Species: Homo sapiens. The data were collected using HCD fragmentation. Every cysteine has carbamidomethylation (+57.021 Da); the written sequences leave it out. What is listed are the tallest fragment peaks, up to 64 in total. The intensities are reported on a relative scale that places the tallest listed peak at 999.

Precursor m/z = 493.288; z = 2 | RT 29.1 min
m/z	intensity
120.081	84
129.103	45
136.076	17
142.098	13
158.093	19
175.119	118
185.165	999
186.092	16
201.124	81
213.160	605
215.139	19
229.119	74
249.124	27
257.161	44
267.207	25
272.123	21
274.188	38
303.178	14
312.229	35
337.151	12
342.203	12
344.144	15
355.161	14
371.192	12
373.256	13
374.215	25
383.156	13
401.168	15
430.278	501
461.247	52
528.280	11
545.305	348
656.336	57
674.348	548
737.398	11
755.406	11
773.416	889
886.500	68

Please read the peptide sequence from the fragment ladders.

The 2+ precursor at m/z 493.288 corresponds to a neutral mass of 984.561 Da.

From a start of water plus a proton (19.018), the y ions read from the C-terminal end:
y1 175.119: +156.101 = R
y2 274.188: +99.069 = V
y3 373.256: +99.068 = V
y4 430.278: +57.022 = G
y5 545.305: +115.027 = D
y6 674.348: +129.043 = E
y7 773.416: +99.068 = V
y8 886.500: +113.084 = L/I
The whole peptide (MH+) lies 99.07 above the last y ion, matching V

b series, N-terminal residue first, counted from a proton (1.007):
b2 213.160: +212.153 = a gap consistent with L/I + V
b3 312.229: +99.069 = V

With a calculated mass of 984.560 Da, VLVEDGVVR is the matched peptide. The steps do not tell L from I, so the letters chosen there are not shown by the ladders.

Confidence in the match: 0.99
Assigned peaks: y1-17 at 158.093, y1 at 175.119, a2 at 185.165, VE-28 internal at 201.124, b2 at 213.160, VE internal at 229.119, y2-17 at 257.161, DGV internal at 272.123, y2 at 274.188, b3 at 312.229, LVE internal at 342.203, VED internal at 344.144, DGVV internal at 371.192, y3 at 373.256, VEDG internal at 401.168, y4 at 430.278, y5-17 at 528.280, y5 at 545.305, y6-18 at 656.336, y6 at 674.348, y7-18 at 755.406, y7 at 773.416, y8 at 886.500